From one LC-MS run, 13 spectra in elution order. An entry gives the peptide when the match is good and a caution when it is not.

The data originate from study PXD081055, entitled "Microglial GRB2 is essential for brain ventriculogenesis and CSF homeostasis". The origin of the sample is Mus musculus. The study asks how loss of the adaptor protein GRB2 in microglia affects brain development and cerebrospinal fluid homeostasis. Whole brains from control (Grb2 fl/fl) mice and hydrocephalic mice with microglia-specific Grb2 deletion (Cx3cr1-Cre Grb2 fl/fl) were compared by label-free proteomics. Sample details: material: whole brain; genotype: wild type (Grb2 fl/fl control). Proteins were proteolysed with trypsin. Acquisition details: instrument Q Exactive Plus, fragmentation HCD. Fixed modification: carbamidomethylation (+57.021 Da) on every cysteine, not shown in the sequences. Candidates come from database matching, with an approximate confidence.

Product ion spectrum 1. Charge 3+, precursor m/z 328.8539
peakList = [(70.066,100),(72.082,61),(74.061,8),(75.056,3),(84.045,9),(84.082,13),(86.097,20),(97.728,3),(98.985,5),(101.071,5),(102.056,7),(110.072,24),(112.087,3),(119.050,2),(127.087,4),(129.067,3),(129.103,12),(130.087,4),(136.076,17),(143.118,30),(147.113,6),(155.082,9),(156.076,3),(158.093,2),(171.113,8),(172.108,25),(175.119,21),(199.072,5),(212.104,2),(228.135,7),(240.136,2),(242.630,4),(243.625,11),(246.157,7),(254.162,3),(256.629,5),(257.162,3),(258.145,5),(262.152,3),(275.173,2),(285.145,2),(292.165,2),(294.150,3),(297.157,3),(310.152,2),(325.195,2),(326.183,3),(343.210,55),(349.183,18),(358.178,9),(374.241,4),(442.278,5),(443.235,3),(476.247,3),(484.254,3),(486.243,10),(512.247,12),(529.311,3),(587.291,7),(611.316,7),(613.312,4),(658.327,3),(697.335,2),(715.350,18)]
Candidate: PREEVVQK - likely
Measured neutral mass: 983.540 Da
Assigned peaks: Imm-P (70.066) | Imm-V (72.082) | y1++ (74.061) | Imm-E-H2O (84.045) | Imm-K-NH3 (84.082) | Imm-Q (101.071) | Imm-E (102.056) | Imm-R-NH3 (112.087) | y1-H2O+ (129.103) | y1-NH3+ (130.087) | y1+ (147.113) | b2+ (254.162) | b4++ (256.629) | y2-H2O+ (257.162) | y2-NH3+ (258.145) | y2+ (275.173) | b5-H2O++ (297.157) | y3+ (374.241) | a4+ (484.254) | b4+ (512.247) | b5+ (611.316)

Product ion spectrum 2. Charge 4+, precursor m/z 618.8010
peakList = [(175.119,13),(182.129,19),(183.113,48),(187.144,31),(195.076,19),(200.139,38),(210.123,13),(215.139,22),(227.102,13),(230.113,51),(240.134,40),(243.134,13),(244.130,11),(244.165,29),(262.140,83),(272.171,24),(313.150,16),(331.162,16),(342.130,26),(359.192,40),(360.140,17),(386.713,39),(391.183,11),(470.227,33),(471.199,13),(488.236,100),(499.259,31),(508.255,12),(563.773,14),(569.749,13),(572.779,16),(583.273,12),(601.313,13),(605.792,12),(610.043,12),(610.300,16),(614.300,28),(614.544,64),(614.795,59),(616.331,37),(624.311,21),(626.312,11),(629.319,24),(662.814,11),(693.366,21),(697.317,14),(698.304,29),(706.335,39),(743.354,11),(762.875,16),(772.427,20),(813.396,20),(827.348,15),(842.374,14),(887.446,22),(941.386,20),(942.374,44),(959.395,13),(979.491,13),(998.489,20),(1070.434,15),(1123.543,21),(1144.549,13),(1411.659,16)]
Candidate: QVEKN(+0.98)DEDQKIEQDGVKPEDK - probable
Modified residues: deamidation on N5
From protein: Neuromodulin (Gap43, P06837)
Measured neutral mass: 2471.175 Da
Assigned peaks: a2+ (200.139) | b2-H2O+ (210.123) | IE-CO internal (215.139) | PE internal (227.102) | IE internal (243.134) | y2-H2O+ (244.130) | y2+ (262.140) | PED internal (342.130) | y7++ (386.713) | y3+ (391.183) | y4-H2O+ (470.227) | b8-H2O++ (471.199) | y4+ (488.236) | y9++ (508.255) | y10-H2O++ (563.773) | y10++ (572.779) | b5-NH3+ (583.273) | precursor-H2O++++ (614.300) | precursor-NH3++++ (614.544) | precursor-NH3++++ iso1 (614.795) | y5+ (616.331) | y11++ (629.319) | y12++ (693.366) | b6-H2O+ (697.317) | b6-NH3+ (698.304) | y7+ (772.427) | b7-NH3+ (827.348) | b14-NH3++ (842.374) | y8+ (887.446) | b8-H2O+ (941.386) | b8-NH3+ (942.374) | b8+ (959.395) | y9-NH3+ (998.489) | b9-NH3+ (1070.434) | y10+ (1144.549)

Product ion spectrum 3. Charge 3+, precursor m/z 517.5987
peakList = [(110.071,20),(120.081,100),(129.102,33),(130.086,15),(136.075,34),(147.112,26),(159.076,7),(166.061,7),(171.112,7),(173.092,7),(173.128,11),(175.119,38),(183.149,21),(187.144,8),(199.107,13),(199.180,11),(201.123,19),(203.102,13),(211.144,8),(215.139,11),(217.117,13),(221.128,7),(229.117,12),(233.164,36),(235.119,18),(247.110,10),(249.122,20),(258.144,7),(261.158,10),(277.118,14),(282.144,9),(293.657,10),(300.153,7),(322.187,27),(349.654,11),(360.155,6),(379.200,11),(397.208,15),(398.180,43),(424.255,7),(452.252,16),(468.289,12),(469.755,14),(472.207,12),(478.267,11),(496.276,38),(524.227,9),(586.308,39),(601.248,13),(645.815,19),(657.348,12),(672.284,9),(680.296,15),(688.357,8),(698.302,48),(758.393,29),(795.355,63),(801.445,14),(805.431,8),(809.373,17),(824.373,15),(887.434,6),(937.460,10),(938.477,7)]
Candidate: FLPPTTVPPECHR - confident
Modified residues: only the fixed ones
From protein: Neurochondrin (Ncdn, Q9Z0E0)
Measured neutral mass: 1549.774 Da
Peptide ends: one end was not made by the enzyme
Assigned peaks: Imm-H (110.071) | Imm-F (120.081) | y1+ (175.119) | a2+ (233.164) | b2+ (261.158) | PTT-H2O internal (282.144) | PTT internal (300.153) | y5++ (349.654) | PPTT internal (397.208) | y6++ (398.180) | y3+ (472.207) | PPTTV internal (496.276) | y4+ (601.248) | y11++ (645.815) | y5-H2O+ (680.296) | y5+ (698.302) | y6+ (795.355)

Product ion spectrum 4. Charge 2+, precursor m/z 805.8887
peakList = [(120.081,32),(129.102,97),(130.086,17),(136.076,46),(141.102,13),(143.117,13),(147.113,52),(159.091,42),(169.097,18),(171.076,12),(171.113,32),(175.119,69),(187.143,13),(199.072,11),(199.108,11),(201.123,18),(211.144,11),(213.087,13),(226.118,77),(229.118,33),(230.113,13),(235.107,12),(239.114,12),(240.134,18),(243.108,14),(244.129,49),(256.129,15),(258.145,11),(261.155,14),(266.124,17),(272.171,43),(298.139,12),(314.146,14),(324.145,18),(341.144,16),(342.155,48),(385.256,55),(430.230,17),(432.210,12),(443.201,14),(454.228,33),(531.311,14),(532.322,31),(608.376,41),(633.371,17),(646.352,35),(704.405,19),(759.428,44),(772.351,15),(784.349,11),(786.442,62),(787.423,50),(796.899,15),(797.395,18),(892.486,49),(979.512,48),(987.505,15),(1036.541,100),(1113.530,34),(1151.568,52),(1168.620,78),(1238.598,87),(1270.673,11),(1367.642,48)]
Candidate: GSVESN(+0.98)GSSTATFPLR - confident
Modified residues: deamidation on N6
From protein: Neural cell adhesion molecule L1-like protein (Chl1, P70232)
Measured neutral mass: 1609.763 Da
Assigned peaks: Imm-F (120.081) | y1+ (175.119) | b3-H2O+ (226.118) | b3+ (244.129) | y3+ (385.256) | y4+ (532.322) | y5+ (633.371) | y6+ (704.405) | y8+ (892.486) | y9+ (979.512) | y10+ (1036.541) | y11+ (1151.568) | y12+ (1238.598) | y13+ (1367.642)

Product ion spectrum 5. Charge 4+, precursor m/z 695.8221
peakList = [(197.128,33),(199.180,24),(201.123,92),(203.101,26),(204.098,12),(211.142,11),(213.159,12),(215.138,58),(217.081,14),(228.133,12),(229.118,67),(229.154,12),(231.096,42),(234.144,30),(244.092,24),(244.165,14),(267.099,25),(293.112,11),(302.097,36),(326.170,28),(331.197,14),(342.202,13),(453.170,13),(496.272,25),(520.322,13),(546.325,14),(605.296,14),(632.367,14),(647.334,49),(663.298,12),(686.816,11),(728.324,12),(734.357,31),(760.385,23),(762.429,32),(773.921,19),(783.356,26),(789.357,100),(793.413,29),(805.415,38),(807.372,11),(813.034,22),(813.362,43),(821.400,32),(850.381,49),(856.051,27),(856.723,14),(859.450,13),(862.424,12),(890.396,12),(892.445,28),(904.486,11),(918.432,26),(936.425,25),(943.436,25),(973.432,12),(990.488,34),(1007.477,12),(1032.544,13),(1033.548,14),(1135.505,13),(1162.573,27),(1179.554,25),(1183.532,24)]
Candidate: no reliable match
Measured neutral mass: 2779.259 Da

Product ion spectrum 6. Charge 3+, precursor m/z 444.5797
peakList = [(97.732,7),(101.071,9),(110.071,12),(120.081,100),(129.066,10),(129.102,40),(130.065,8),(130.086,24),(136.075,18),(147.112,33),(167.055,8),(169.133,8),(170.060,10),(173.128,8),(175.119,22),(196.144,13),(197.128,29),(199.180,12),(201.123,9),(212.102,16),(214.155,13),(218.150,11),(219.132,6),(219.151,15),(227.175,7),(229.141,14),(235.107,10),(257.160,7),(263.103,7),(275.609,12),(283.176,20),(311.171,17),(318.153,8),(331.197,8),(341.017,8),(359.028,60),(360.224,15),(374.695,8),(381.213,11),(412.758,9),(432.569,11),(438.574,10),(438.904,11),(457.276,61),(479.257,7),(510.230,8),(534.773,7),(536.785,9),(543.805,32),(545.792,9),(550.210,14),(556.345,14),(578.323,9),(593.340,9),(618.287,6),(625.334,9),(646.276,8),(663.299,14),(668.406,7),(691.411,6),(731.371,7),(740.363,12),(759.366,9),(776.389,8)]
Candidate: QIGDNLIVPGGVK and a sodium ion in place of a proton (+21.982 Da), position not fixed by the fragments - probable
From protein: Dihydropyrimidinase-related protein 3 (Dpysl3, Q62188)
Measured neutral mass: 1330.717 Da
Assigned peaks: a1+ (101.071) | y1-H2O+ (129.102) | y1-NH3+ (130.086) | y1+ (147.112) | PGG internal (212.102) | a2+ (214.155) | y5++ (229.141) | VPGG internal (311.171) | y4+ (360.224) | precursor-H2O+++ (438.574) | precursor-NH3+++ (438.904) | y5+ (457.276) | y11-H2O++ (536.785) | y11++ (545.792) | y6+ (556.345) | b6-NH3+ (646.276) | b6+ (663.299) | b7-NH3+ (759.366) | b7+ (776.389)

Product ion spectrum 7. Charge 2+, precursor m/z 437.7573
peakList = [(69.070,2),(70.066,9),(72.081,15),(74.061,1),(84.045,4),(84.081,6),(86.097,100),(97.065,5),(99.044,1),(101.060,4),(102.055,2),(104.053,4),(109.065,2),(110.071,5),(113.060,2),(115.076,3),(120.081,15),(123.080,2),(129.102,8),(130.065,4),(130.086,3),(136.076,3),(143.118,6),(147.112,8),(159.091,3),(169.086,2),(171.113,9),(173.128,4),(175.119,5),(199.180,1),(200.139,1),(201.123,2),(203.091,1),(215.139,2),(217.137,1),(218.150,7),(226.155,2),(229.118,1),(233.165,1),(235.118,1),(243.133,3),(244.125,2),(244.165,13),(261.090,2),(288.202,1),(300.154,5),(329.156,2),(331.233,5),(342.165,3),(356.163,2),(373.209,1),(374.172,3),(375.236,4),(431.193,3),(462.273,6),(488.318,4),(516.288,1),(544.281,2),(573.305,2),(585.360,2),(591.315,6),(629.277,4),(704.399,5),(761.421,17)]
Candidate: LGLEMLAK - confident
Modified residues: none
From protein: Synaptojanin-1 (Synj1, Q8CHC4)
Measured neutral mass: 873.500 Da
Peptide ends: one end was not made by the enzyme
Assigned peaks: Imm-E-H2O (84.045) | Imm-K-NH3 (84.081) | Imm-L/I (86.097) | Imm-E (102.055) | Imm-M (104.053) | y1-H2O+ (129.102) | y1-NH3+ (130.086) | a2+ (143.118) | y1+ (147.112) | b2+ (171.113) | y2-H2O+ (200.139) | y2-NH3+ (201.123) | LE-CO internal (215.139) | y2+ (218.150) | LE internal (243.133) | EM internal (261.090) | GLE internal (300.154) | y3+ (331.233) | LEM-H2O internal (356.163) | LEM internal (374.172) | GLEM internal (431.193) | y4+ (462.273) | a5+ (516.288) | b5+ (544.281) | y5-H2O+ (573.305) | y5+ (591.315) | y6+ (704.399) | y7+ (761.421)

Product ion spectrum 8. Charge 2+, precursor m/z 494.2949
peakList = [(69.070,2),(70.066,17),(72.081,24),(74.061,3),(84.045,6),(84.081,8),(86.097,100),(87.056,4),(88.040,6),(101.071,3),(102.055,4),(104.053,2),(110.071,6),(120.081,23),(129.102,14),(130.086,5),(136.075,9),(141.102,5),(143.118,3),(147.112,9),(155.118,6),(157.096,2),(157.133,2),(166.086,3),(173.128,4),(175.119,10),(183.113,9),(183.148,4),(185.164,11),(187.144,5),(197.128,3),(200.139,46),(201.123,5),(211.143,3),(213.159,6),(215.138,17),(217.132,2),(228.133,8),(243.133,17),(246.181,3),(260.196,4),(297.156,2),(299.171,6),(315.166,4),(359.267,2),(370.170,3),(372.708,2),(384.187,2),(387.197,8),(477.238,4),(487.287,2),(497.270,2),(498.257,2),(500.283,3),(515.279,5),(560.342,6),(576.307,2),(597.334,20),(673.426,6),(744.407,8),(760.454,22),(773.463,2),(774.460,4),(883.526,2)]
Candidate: NISLSNLVK - confident
Modified residues: none
From protein: Non-lysosomal glucosylceramidase (Gba2, Q69ZF3)
Measured neutral mass: 986.575 Da
Peptide ends: one end was not made by the enzyme
Assigned peaks: Imm-V (72.081) | Imm-K-NH3 (84.081) | Imm-L/I (86.097) | a1+ (87.056) | y1-H2O+ (129.102) | y1-NH3+ (130.086) | y1+ (147.112) | IS-CO internal (173.128) | IS-H2O internal (183.113) | LV-CO internal (185.164) | a2+ (200.139) | IS internal (201.123) | LV internal (213.159) | b2+ (228.133) | y2+ (246.181) | b3-H2O+ (297.156) | b3+ (315.166) | y3+ (359.267) | a5+ (487.287) | b5-H2O+ (497.270) | b5-NH3+ (498.257) | b5+ (515.279) | y5+ (560.342) | y6+ (673.426) | y7+ (760.454)

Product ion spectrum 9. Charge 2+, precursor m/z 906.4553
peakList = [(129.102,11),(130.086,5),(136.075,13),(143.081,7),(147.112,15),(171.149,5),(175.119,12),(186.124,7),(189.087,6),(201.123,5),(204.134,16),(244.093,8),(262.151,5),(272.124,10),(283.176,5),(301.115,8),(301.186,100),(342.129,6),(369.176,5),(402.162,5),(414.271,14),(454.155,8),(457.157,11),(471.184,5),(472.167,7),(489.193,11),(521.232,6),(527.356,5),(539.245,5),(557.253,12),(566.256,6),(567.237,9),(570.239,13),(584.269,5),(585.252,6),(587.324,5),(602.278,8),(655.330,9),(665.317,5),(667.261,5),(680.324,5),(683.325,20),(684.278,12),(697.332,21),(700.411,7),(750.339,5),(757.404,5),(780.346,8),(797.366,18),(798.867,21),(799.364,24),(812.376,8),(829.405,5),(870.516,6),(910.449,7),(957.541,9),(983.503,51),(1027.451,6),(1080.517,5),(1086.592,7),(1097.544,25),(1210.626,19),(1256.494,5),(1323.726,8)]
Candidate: STGNELLNPEDDLLPGK - confident
Modified residues: none
From protein: Gephyrin (Gphn, Q8BUV3)
Measured neutral mass: 1810.896 Da
Peptide ends: one end was not made by the enzyme
Assigned peaks: y1-H2O+ (129.102) | y1-NH3+ (130.086) | y1+ (147.112) | y2-H2O+ (186.124) | b2+ (189.087) | y2+ (204.134) | NE internal (244.093) | y3-H2O+ (283.176) | GNE internal (301.115) | y3+ (301.186) | PED internal (342.129) | TGNE internal (402.162) | y4+ (414.271) | PEDD internal (457.157) | b5-H2O+ (471.184) | b5-NH3+ (472.167) | b5+ (489.193) | y5+ (527.356) | PEDDL internal (570.239) | b6-H2O+ (584.269) | b6-NH3+ (585.252) | b6+ (602.278) | PEDDLL internal (683.325) | y7+ (757.404) | b8-NH3+ (812.376) | b8+ (829.405) | y9+ (983.503) | y10-NH3+ (1080.517) | y10+ (1097.544) | y11+ (1210.626) | y12+ (1323.726)

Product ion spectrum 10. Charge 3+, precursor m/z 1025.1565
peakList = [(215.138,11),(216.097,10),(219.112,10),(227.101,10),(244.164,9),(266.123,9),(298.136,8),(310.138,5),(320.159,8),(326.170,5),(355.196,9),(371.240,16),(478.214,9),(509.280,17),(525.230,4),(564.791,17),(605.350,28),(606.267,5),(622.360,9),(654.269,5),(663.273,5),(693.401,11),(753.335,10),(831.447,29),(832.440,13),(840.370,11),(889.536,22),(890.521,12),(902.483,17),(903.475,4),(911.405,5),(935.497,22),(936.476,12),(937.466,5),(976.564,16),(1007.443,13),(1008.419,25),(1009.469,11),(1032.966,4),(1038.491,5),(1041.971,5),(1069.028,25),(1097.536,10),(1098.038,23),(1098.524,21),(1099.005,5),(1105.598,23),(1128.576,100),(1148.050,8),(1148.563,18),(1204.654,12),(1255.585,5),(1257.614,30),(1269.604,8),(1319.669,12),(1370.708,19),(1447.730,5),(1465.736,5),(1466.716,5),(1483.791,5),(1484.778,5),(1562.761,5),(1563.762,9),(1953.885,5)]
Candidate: AFTSQ(+0.98)GWTGPPDSQELLEPEAPEPHPVR - possible; AFTSQGWTGPPDSQELLEPEAPEPHPVR isolated at M+1 - unlikely
From protein: Proline-rich transmembrane protein 3 (Prrt3, Q6PE13)
Measured neutral mass: 3072.448 Da
Assigned peaks for the first candidate: SQ internal (216.097) | b2+ (219.112) | EP internal (227.101) | PEA internal (298.136) | PPD internal (310.138) | b3+ (320.159) | y3+ (371.240) | PPDSQ internal (525.230) | y10++ (564.791) | y5+ (605.350) | PPDSQE internal (654.269) | y7+ (831.447) | y8+ (902.483) | y19++ (1069.028) | y20++ (1097.536) | y20++ iso1 (1098.038) | y10+ (1128.576) | y21++ (1148.050) | y11+ (1257.614) | y23++ (1269.604) | y12+ (1370.708) | y13+ (1483.791)

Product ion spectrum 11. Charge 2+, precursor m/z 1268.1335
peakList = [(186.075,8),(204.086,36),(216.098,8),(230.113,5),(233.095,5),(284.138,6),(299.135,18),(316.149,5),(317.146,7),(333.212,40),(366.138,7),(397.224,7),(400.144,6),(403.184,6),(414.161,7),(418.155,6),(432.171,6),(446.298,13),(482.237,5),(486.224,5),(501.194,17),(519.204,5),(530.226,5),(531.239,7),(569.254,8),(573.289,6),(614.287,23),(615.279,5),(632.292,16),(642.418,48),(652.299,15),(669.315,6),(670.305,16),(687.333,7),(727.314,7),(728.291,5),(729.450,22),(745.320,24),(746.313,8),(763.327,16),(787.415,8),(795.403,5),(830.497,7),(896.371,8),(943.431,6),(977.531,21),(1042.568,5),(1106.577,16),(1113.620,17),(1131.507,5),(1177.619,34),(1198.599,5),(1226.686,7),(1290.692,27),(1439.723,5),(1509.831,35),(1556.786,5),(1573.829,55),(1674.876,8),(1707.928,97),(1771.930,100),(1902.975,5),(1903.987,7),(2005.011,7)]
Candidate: LSDSQTMPTPWLAEM(+15.99)TSPVISVK isolated at M+1 - confident
Modified residues: oxidation on M15
From protein: Coxsackievirus and adenovirus receptor homolog (Cxadr, P97792)
Measured neutral mass: 2534.252 Da (M+1 peak)
Assigned peaks: SQ internal (216.098) | QT internal (230.113) | TM internal (233.095) | PW internal (284.138) | SQT-H2O internal (299.135) | b3+ (316.149) | SQT internal (317.146) | y3+ (333.212) | PWL internal (397.224) | b4+ (403.184) | SDSQ internal (418.155) | DSQT internal (432.171) | y4+ (446.298) | PTPW internal (482.237) | b5+ (531.239) | b6-H2O+ (614.287) | b6+ (632.292) | y6+ (642.418) | y7+ (729.450) | b7-H2O+ (745.320) | b7-NH3+ (746.313) | b7+ (763.327) | y14++ (787.415) | y8+ (830.497) | b9-H2O+ (943.431) | y9+ (977.531) | y10+ (1106.577) | y11-CH4SO+ (1113.620) | y11+ (1177.619) | y12+ (1290.692) | y14-CH4SO+ (1509.831) | y14-NH3+ (1556.786) | y14+ (1573.829) | y15+ (1674.876) | y16-CH4SO+ (1707.928) | y16+ (1771.930) | y17+ (1902.975) | y17+ iso1 (1903.987)

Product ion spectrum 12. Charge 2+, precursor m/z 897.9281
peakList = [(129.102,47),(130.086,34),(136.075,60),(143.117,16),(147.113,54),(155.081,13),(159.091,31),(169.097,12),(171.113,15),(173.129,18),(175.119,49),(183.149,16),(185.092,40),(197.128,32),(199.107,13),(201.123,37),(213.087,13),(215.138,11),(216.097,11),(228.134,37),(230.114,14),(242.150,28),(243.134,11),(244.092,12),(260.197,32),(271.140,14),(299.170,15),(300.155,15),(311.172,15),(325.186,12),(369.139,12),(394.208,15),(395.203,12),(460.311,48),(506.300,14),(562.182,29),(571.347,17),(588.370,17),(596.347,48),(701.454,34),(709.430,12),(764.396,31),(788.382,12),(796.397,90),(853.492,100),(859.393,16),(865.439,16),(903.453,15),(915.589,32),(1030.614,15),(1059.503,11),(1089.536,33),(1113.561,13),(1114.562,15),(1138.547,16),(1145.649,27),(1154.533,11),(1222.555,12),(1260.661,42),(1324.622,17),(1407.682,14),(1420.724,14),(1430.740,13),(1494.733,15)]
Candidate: DSPSM(+15.99)DDDTLLQSLLK isolated at M+1 - confident
Modified residues: oxidation on M5
From protein: Receptor-type tyrosine-protein phosphatase N2 (Ptprn2, P80560)
Measured neutral mass: 1793.842 Da (M+1 peak)
Assigned peaks: y1-H2O+ (129.102) | y1-NH3+ (130.086) | y1+ (147.113) | y2+ (260.197) | b4-H2O+ (369.139) | y4+ (460.311) | PSM(+15.99)DD internal (562.182) | y5-NH3+ (571.347) | y5+ (588.370) | y6+ (701.454) | y14-CH4SO++ (764.396) | y14++ (796.397) | y8+ (915.589) | y9+ (1030.614) | y10+ (1145.649) | y11+ (1260.661) | y13-CH4SO+ (1430.740) | y13+ (1494.733)

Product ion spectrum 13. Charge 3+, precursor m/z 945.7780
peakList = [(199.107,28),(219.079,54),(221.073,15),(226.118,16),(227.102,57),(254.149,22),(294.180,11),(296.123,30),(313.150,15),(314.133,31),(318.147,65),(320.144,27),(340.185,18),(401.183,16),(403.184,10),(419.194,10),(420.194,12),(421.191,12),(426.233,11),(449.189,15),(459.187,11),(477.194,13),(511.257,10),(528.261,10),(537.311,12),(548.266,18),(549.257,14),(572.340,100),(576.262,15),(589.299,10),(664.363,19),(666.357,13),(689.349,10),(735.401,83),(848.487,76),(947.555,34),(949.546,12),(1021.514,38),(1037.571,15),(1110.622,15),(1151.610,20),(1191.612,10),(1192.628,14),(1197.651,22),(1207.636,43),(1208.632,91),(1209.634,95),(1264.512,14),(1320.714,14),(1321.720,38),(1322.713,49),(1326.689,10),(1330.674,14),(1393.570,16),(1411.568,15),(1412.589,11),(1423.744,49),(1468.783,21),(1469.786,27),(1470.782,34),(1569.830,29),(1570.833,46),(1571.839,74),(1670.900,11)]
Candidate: TSPELSESCSWFPESYVIYPTNLK isolated at M+1 - probable
Modified residues: only the fixed ones
From protein: Tubulin--tyrosine ligase (Ttl, P38585)
Measured neutral mass: 2834.312 Da (M+1 peak)
Assigned peaks: SPE-H2O internal (296.123) | PTN internal (313.150) | SPE internal (314.133) | PEL internal (340.185) | PTNL internal (426.233) | PESY internal (477.194) | b5+ (528.261) | y5+ (572.340) | PESYV internal (576.262) | PESYVI internal (689.349) | y6+ (735.401) | y7+ (848.487) | y8+ (947.555) | y9+ (1110.622) | y10+ (1197.651) | b11+ (1264.512) | y11+ (1326.689) | b12-H2O+ (1393.570) | b12+ (1411.568) | y12+ (1423.744)